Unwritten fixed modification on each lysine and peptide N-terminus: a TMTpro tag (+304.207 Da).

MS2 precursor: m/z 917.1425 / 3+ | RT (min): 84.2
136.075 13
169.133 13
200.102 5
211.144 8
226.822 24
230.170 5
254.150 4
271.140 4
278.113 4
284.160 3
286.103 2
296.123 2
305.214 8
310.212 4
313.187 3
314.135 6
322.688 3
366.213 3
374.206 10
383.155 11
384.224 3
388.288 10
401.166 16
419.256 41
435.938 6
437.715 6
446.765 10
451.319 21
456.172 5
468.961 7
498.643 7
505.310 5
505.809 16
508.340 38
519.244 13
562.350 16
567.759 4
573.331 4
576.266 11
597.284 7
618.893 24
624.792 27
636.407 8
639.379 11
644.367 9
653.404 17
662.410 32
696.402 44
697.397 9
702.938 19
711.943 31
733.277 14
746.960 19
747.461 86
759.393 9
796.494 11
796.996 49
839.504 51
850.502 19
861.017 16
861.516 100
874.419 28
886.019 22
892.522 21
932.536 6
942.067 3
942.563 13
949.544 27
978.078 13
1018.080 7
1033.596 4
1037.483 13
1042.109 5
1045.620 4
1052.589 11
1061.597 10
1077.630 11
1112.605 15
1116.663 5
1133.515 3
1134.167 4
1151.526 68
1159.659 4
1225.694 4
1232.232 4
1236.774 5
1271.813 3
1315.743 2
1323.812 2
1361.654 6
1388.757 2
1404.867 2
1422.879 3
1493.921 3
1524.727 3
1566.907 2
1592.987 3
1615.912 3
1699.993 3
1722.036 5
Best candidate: NPGADDYNPLYIYGPVGMGK
Posterior probability: 99%
PTMs: only the fixed ones
Theoretical neutral mass: 2748.4078 Da
Precursor mass error: -0.8 ppm
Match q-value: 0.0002
Protein match: Chromosomal replication initiator protein DnaA (dnaA, Q6MRS1)
Protein positions: 160-179
Protein's organism: Bdellovibrio bacteriovorus
Precursor neutral mass: 2748.406 Da
Residues whose order the peaks leave open: P2-G3, P9-L10, P15-V16
Peaks accounted for: 136.075 = Imm-Y | 254.150 = int. GPV | 305.214 = tag ion | 374.206 = int. PLY | 419.256 = b1 | 446.765 = y6++ | 451.319 = y1 | 456.172 = int. PGADD | 508.340 = y2 | 573.331 = b3 | 639.379 = y3 | 644.367 = b4 | 696.402 = y4 | 759.393 = b5 | 874.419 = b6 | 892.522 = y6 | 949.544 = y7 | 1037.483 = b7 | 1112.605 = y8 | 1133.515 = b8-H2O | 1151.526 = b8 | 1225.694 = y9 | 1361.654 = b10 | 1388.757 = y10 | 1524.727 = b11

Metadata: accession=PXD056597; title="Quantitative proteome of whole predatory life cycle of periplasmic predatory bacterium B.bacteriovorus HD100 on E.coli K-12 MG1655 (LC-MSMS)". The sample derives from Bdellovibrio bacteriovorus HD100. Sample details: strain: HD100 and K-12 MG1655; material: cell pellet; genotype: wild type; medium: Ca/HEPES buffer. Peptides were generated by digestion with trypsin. Tandem mass spectra were obtained on Orbitrap Fusion Lumos.